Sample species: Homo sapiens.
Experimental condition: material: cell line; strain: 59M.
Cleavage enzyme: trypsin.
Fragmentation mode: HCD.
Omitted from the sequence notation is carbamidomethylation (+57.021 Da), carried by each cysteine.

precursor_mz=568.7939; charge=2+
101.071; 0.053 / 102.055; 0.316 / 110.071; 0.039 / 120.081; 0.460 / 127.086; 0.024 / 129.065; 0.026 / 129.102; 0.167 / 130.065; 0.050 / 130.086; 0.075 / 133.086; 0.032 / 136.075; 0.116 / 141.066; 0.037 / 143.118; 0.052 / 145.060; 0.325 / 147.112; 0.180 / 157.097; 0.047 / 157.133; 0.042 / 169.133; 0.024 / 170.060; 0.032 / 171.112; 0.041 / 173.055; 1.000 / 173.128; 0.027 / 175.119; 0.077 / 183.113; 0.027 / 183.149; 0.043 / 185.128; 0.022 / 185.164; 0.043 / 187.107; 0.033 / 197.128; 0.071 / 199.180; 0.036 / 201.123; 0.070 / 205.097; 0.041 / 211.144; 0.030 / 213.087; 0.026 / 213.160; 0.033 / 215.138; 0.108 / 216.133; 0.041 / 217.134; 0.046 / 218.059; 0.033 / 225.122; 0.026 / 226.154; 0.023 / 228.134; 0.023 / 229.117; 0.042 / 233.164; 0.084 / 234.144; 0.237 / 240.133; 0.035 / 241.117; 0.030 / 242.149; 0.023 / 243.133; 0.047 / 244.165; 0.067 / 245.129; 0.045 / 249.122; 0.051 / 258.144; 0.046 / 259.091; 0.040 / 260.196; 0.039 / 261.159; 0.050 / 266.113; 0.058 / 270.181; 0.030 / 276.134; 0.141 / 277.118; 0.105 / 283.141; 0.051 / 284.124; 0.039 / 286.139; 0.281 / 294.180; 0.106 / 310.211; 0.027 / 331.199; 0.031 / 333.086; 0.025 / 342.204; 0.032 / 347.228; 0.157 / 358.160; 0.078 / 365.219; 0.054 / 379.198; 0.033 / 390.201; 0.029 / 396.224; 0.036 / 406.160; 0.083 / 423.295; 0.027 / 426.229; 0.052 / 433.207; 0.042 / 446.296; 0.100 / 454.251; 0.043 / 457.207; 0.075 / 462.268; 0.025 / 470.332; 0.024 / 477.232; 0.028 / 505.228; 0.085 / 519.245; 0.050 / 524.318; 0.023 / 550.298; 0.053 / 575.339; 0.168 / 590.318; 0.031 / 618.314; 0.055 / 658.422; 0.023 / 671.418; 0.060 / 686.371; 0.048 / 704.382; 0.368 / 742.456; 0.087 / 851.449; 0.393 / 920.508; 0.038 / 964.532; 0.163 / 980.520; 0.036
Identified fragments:
ion	m/z
imm. E	102.055
imm. F	120.081
y1-H2O+	129.102
y1-NH3+	130.086
a1+	145.060
y1+	147.112
b1+	173.055
int(IS-CO)	173.128
int(IS-H2O)	183.113
int(VI-CO)	185.164
int(IS)	201.123
int(VI)	213.160
y4-NH3++	215.138
y2-H2O+	216.133
int(EV)	229.117
int(LF-CO)	233.164
y2+	234.144
int(FE-CO)	249.122
a2+	258.144
int(EE)	259.091
int(LF)	261.159
int(FE)	277.118
b2+	286.139
int(EVI)	342.204
y3+	347.228
int(EEV)	358.160
int(LFE)	390.201
int(FEE)	406.160
y7++	426.229
b3+	433.207
y4+	446.296
int(FEEV)	505.228
int(LFEE)	519.245
y5+	575.339
y6-H2O+	686.371
y6+	704.382
y7+	851.449
y8+	964.532
Leading candidate: [+43.0058]-ELFEEVISK
Certainty: 99%
Could also be: nothing close
Modified residues: carbamylation on the N-terminus; Formula: C51H81N11O18; Calculated monoisotopic mass: 1135.5761 Da; Share of listed intensity explained: 68%; Protein match: Ubiquitin conjugation factor E4 B (UBE4B, O95155); Position in protein: 1181-1189; Taxon: Homo sapiens; Precursor neutral mass: 1135.573 Da; Order taken from the database: none